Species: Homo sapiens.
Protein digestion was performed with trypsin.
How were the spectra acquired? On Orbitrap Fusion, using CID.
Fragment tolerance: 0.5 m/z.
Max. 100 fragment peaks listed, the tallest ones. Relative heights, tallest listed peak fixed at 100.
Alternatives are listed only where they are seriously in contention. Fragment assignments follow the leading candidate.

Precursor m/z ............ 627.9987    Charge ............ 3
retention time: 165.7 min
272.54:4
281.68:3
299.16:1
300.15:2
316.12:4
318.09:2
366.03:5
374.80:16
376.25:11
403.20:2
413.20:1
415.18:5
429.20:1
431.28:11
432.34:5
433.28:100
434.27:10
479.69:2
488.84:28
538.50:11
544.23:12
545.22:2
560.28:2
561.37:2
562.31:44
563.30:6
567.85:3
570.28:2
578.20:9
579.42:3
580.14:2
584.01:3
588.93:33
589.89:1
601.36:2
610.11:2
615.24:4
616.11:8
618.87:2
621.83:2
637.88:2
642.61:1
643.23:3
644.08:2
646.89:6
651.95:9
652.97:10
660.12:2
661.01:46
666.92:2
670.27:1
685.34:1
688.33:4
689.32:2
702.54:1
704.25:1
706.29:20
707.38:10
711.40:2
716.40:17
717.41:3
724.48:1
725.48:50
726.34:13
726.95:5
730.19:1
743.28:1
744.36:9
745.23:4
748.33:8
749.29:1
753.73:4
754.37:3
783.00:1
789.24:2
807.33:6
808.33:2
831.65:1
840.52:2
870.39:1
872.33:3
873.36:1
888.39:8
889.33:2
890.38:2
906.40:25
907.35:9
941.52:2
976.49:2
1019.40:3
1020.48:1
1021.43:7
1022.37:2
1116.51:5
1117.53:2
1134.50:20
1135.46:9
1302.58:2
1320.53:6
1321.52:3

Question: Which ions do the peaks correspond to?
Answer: {"y1": 376.25, "y2": 433.28, "y3": 562.31, "y3++": 281.68, "y4": 748.33, "y4++": 374.80, "y6++": 488.84, "y7++": 538.50, "y8++": 588.93, "y9++": 652.97, "b3": 318.09, "b5": 578.20, "b6": 706.29, "b7": 807.33, "b8": 906.40, "b9": 1021.43, "b10": 1134.50, "b10++": 567.85, "b11": 1320.53, "b11++": 661.01, "b12++": 725.48, "y3-H2O": 544.23, "b5-H2O": 560.28, "b6-H2O": 688.33, "b8-H2O": 888.39, "b10-H2O": 1116.51, "b11-H2O++": 651.95, "b12-H2O++": 716.40, "a4": 403.20, "y5++ or b4": 431.28, "y2 isotope": 434.27, "y3-H2O isotope": 545.22, "y3 isotope": 563.30, "b6 isotope": 707.38, "y4 isotope": 749.29, "b7 isotope": 808.33, "b8-H2O isotope": 889.33, "b8 isotope": 907.35, "b9 isotope": 1022.37, "b10 isotope": 1135.46, "b11 isotope": 1321.52}

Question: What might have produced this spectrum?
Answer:
1) TTDIFQTVDLWEGK(tmt), probability 99%